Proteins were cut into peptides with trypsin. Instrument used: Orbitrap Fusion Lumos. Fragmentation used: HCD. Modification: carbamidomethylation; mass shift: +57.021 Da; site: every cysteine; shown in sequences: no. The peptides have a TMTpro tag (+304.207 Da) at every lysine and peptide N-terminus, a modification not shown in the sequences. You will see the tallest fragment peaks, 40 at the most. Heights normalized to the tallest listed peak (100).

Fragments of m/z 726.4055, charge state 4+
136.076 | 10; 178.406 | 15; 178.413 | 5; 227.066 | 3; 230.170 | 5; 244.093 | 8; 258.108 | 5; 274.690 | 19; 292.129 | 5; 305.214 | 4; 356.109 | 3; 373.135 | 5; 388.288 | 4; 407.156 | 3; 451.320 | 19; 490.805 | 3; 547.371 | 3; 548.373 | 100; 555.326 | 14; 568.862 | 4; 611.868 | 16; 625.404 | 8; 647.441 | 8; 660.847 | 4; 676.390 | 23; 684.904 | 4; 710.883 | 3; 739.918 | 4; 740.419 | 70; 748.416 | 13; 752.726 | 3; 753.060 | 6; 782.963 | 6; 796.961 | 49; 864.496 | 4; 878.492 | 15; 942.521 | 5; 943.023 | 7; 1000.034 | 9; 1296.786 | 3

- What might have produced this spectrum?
  KNEELEQLYQDQEVPK
Match probability: 0.99
Lower-ranked matches: nothing close

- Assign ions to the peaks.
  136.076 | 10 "imm(Y)"; 178.406 | 15 "unknown"; 178.413 | 5 "unknown"; 227.066 | 3 "unknown"; 230.170 | 5 "unknown"; 244.093 | 8 "int NE"; 258.108 | 5 "int EQ"; 274.690 | 19 "y2++"; 292.129 | 5 "int YQ"; 305.214 | 4 "tag ion"; 356.109 | 3 "unknown"; 373.135 | 5 "int NEE"; 388.288 | 4 "unknown"; 407.156 | 3 "int YQD"; 451.320 | 19 "y1"; 490.805 | 3 "b3++"; 547.371 | 3 "unknown"; 548.373 | 100 "y2"; 555.326 | 14 "b4++"; 568.862 | 4 "unknown"; 611.868 | 16 "b5++"; 625.404 | 8 "unknown"; 647.441 | 8 "y3"; 660.847 | 4 "unknown"; 676.390 | 23 "b6++"; 684.904 | 4 "unknown"; 710.883 | 3 "unknown"; 739.918 | 4 "unknown"; 740.419 | 70 "b7++"; 748.416 | 13 "unknown"; 752.726 | 3 "unknown"; 753.060 | 6 "unknown"; 782.963 | 6 "unknown"; 796.961 | 49 "b8++"; 864.496 | 4 "unknown"; 878.492 | 15 "b9++"; 942.521 | 5 "b10++"; 943.023 | 7 "b10++ 13C"; 1000.034 | 9 "b11++"; 1296.786 | 3 "unknown"

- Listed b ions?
  b3, b4, b5, b6, b7, b8, b9, b10 and b11.

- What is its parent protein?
  Pyridoxine-5'-phosphate oxidase (PNPO, Q9NVS9), residues 187 to 202.

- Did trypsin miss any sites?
  Missed after K1; count 1.